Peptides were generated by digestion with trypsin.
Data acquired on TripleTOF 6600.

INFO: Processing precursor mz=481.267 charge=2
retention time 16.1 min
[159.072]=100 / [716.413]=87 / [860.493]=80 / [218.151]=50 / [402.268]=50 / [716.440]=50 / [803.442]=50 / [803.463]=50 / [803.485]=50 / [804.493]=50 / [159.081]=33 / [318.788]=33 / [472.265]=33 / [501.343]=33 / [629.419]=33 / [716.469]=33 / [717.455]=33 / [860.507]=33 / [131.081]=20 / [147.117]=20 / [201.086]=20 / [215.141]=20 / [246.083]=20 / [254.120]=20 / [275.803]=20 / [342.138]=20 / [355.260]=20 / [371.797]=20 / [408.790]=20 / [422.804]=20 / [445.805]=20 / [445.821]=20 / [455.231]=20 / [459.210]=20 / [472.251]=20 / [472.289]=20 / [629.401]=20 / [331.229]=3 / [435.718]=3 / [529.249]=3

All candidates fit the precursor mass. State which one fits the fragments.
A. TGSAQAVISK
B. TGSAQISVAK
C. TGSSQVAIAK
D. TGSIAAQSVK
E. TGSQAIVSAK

Option C, TGSSQVAIAK.

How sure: 90%
Assigned peaks: y1 147.117 | y2 218.151 | y3 331.229 | y4 402.268 | y5 501.343 | y6 629.401 | y7 716.440 | y8 803.463 | y9 860.493 | b2 159.072 | a2 131.081 | precursor-H2O++ 472.265 | y7 isotope 717.455